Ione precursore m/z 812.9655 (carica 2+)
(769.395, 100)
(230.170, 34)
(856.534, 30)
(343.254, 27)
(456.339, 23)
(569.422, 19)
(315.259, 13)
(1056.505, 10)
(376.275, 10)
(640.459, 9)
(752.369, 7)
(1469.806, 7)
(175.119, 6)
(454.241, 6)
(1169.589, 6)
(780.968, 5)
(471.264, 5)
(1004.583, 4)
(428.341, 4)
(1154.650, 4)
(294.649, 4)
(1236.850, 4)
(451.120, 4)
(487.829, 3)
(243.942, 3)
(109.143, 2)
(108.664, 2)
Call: (tmt)-LLLATDPGGSPAQR
Confidence in the match: confident, 99%
Mods: a TMT 6/10/11-plex tag on the N-terminus
Precursor error: +1.1 ppm
Explained intensity: 85%
Protein match: Alpha-tubulin N-acetyltransferase 1 (ATAT1, A0A8C0MGJ4)
Precursor neutral mass: 1623.916 Da
Stretches of unproven order: T5-D6, P7-S10, P11-Q13
Annotation:
(769.395, 100) y8
(230.170, 34) cleaved tag
(856.534, 30) b6
(343.254, 27) b1
(456.339, 23) b2
(569.422, 19) b3
(315.259, 13) a1
(1056.505, 10) y11
(376.275, 10) ?
(640.459, 9) b4
(752.369, 7) y8-NH3
(1469.806, 7) ?
(175.119, 6) y1
(454.241, 6) y4-NH3
(1169.589, 6) y12
(780.968, 5) ?
(471.264, 5) y4
(1004.583, 4) ?
(428.341, 4) a2
(1154.650, 4) ?
(294.649, 4) ?
(1236.850, 4) ?
(451.120, 4) ?
(487.829, 3) ?
(243.942, 3) ?
(109.143, 2) ?
(108.664, 2) ?

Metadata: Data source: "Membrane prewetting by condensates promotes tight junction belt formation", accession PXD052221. The material is from Canis lupus familiaris. The proteins underwent trypsin digestion. Instrument: Orbitrap Fusion Lumos.